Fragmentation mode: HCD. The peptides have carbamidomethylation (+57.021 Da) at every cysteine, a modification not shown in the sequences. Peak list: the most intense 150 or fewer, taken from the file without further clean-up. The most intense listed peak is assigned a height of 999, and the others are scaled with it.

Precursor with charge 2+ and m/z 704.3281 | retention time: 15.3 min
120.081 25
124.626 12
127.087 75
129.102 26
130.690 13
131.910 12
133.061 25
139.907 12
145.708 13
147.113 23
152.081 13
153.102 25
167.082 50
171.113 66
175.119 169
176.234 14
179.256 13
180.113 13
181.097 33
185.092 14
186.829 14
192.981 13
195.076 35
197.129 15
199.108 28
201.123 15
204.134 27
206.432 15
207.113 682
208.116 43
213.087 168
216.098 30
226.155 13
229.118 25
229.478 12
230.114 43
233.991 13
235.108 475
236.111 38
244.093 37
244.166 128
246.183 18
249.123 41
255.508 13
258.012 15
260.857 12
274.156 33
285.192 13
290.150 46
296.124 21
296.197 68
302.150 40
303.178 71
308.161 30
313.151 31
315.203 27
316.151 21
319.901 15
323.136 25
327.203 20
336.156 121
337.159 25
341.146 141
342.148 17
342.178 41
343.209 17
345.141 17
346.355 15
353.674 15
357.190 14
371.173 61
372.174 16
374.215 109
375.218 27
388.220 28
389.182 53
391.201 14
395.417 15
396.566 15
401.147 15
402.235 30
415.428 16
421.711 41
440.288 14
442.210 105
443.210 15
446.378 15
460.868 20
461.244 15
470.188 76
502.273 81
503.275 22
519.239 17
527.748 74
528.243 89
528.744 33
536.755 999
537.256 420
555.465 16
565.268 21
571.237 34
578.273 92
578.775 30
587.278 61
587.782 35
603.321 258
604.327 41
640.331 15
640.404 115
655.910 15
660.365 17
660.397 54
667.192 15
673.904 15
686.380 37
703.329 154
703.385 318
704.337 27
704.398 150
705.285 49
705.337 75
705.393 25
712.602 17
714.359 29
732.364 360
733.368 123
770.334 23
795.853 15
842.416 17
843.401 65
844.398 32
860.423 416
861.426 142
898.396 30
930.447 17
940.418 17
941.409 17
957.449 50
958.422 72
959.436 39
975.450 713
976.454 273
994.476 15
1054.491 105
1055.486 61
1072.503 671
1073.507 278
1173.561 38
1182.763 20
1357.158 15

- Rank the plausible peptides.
  SFTPN(deam)QETQAQR
Estimated probability: 99%

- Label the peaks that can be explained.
  536.755 y9²⁺, 975.450 y8, 207.113 a2, 1072.503 y9, 235.108 b2, 537.256 y9²⁺ 13C, 860.423 y7, 732.364 y6, 1073.507 y9 13C, 976.454 y8 13C, 603.321 y5, 175.119 y1, 213.087 int. PN(deam), 861.426 y7 13C, 341.146 int. PN(deam)Q, 733.368 y6 13C, 336.156 b3, 374.215 y3, 1054.491 y9-H2O, 578.273 y10-H2O²⁺, 528.243 y9-NH3²⁺, 502.273 y4, 470.188 int. PN(deam)QE, 527.748 y9-H2O²⁺, 958.422 y8-NH3, 303.178 y2, 171.113 int. TP-CO, 843.401 y7-NH3, 1055.486 y9-H2O 13C, 587.278 y10²⁺, 208.116 a2 13C, 230.114 int. TQ, 421.711 y7-H2O²⁺, 604.327 y5 13C, 249.123 int. FT, 1173.561 y10, 236.111 b2 13C, 244.093 int. N(deam)Q, 587.782 y10²⁺ 13C, 571.237 int. PN(deam)QET, 181.097 int. TP-H2O, 528.744 y9-NH3²⁺ 13C, 844.398 y7-NH3 13C, 308.161 a3, 216.098 int. N(deam)Q-CO, 578.775 y10-H2O²⁺ 13C, 714.359 y6-H2O, 199.108 int. TP, 375.218 y3 13C, 120.081 immonium F, 337.159 b3 13C, 503.275 y4 13C, 342.148 int. PN(deam)Q 13C, 842.416 y7-H2O, 357.190 y3-NH3, 185.092 int. PN(deam)-CO

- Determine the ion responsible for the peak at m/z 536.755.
  Peak at m/z 536.755, assigned y9²⁺: the last 9 residues (PNQETQAQR), charge 2+.